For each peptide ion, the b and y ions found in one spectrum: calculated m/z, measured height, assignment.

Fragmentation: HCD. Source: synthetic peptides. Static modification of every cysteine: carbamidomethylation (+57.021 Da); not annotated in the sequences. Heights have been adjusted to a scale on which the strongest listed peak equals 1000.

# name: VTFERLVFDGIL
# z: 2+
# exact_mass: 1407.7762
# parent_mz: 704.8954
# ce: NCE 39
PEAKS
132.102/230 = y1 | 201.123/140 = b2 |
245.186/60 = y2 | 373.713/10 = b6 2+ |
477.234/30 = b4 | 633.336/300 = b5 |
746.420/230 = b6 | 845.488/220 = b7 |
932.556/20 = y8 | 992.556/80 = b8 |
1061.599/20 = y9 | 1107.583/700 = b9 |
1164.605/1000 = b10 | 1208.667/60 = y10 |
1277.689/30 = b11 | 1309.715/30 = y11

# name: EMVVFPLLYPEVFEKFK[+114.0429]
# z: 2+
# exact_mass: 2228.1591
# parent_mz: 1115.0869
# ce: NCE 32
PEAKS
261.090/670 = b2 | 261.156/100 = y1 |
360.159/900 = b3 | 408.224/140 = y2 |
459.227/280 = b4 | 536.319/360 = y3 |
569.301/40 = y8 2+ | 606.296/60 = b5 |
665.362/140 = y4 | 703.348/40 = b6 |
812.430/360 = y5 | 885.977/30 = y13 2+ |
911.499/120 = y6 | 929.516/30 = b8 |
1137.594/1000 = y8 | 1300.657/360 = y9 |
1413.741/100 = y10 | 1526.825/40 = y11 |
1623.878/460 = y12 | 1770.947/90 = y13

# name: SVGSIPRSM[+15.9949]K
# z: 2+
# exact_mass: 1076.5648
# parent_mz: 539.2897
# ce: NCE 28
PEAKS
147.113/30 = y1 | 187.108/360 = b2 |
244.129/70 = b3 | 317.671/30 = y5 2+ |
331.161/110 = b4 | 374.213/20 = y6 2+ |
417.729/40 = y7 2+ | 444.245/30 = b5 |
446.239/450 = y8 2+ | 495.774/90 = y9 2+ |
537.281/10 = y4 | 634.334/710 = y5 |
747.418/120 = y6 | 834.450/100 = y7 |
891.472/1000 = y8 | 931.467/20 = b9